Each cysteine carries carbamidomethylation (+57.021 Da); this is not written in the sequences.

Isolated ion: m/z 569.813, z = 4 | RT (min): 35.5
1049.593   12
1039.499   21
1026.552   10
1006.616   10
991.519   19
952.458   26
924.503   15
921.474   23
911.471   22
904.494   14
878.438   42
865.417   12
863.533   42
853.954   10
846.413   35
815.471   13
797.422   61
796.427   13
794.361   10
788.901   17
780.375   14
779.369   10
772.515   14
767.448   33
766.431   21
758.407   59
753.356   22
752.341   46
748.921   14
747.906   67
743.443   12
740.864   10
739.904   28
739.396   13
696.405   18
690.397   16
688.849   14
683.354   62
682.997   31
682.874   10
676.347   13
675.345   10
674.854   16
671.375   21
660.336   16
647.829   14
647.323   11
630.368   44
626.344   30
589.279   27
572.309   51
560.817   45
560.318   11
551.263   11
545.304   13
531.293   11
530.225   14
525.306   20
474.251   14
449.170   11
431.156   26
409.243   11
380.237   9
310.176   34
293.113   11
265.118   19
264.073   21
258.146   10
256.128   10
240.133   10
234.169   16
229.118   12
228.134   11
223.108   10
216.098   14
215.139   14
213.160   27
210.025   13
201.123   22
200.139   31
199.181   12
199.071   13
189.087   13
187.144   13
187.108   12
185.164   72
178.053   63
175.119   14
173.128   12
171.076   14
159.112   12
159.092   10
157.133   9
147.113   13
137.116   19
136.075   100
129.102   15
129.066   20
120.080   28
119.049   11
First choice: VLAGQTLDINMAGEPK(+8)PDR(+10)PK(+8) (99%)
Elemental formula: C79[13C]18H164N20[15N]8O31S | Calculated monoisotopic mass: 2275.2205 Da | Explained intensity: 26% | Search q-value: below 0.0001 | Protein: RNA-binding protein Raly (RALY, Q9UKM9) | Protein's organism: Homo sapiens | Measured neutral mass: 2275.223 Da
Peak labels: 137.12 y1-H2O | 185.16 a2 | 213.16 b2 | 234.17 y2-H2O | 525.31 y9 2+ | 560.82 y10 2+ | 626.34 y11 2+ | 630.37 y5 | 674.85 y12-NH3 2+ | 683.35 y12 2+ | 739.90 y13 2+ | 788.90 y14-NH3 2+ | 797.42 y14 2+ | 853.95 y15 2+ | 863.53 y7 | 904.49 y16 2+ | 921.47 b18-NH3 2+ | 1049.59 y9

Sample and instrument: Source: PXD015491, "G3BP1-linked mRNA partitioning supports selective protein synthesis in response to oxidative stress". The sample was prepared from Homo sapiens. Proteins were digested with trypsin. Note that the data were acquired on Orbitrap Fusion Lumos with HCD fragmentation.